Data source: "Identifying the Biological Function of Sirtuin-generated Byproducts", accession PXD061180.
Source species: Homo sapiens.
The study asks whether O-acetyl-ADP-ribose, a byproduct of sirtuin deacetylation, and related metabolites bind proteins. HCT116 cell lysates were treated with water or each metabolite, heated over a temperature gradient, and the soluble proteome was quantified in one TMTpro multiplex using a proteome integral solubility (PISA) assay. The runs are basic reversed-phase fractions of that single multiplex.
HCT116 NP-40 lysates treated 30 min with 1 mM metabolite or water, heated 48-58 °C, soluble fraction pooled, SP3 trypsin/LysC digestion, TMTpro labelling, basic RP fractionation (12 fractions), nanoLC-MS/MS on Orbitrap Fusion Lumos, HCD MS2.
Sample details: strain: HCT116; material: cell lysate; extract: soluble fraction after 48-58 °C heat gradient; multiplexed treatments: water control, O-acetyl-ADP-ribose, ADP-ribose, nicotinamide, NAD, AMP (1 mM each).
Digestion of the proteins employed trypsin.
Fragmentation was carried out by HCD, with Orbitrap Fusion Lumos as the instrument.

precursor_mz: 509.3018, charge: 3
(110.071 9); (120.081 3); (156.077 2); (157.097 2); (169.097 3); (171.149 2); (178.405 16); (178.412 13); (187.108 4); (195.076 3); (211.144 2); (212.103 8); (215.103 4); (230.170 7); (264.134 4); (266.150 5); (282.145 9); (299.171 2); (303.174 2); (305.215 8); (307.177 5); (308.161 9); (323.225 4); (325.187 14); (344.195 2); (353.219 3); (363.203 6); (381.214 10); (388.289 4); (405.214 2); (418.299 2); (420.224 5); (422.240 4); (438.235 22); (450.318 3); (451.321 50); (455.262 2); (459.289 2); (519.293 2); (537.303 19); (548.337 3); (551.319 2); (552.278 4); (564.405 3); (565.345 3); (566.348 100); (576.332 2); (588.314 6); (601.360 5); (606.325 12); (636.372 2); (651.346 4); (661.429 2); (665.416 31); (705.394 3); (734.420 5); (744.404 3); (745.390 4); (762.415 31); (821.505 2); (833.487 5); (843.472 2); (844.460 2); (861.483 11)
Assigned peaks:
  157.097 int. VG
  169.097 int. SV-H2O
  187.108 int. SV
  195.076 b2-NH3
  211.144 int. PL
  212.103 b2
  215.103 int. VD
  264.134 int. PPS-H2O
  282.145 int. PPS
  305.215 tag ion
  307.177 b3-H2O
  308.161 b3-NH3
  325.187 b3
  381.214 int. PPSV
  405.214 b4-NH3
  422.240 b4
  438.235 int. PPSVG
  451.321 y1
  519.293 b5
  537.303 int. PPSVGV
  548.337 y2-H2O
  566.348 y2
  588.314 b6-H2O
  601.360 y9^2
  606.325 b6
  665.416 y3
  705.394 b7
  734.420 a8
  744.404 b8-H2O
  745.390 b8-NH3
  762.415 b8
  821.505 y5
  833.487 a9
  843.472 b9-H2O
  844.460 b9-NH3
  861.483 b9
Ranking:
#1 NPLPPSVGVVDK[TMTpro], high
Mods: a TMTpro tag on K12 | Precursor error: -0.0 ppm | Backbone bonds with an ion: 10 of 11 | Source protein: SERPINE1 mRNA-binding protein 1 (SERBP1, Q8NC51) | Location: 80-91 | Organism: Homo sapiens | Residues the ladder does not order: N1-P2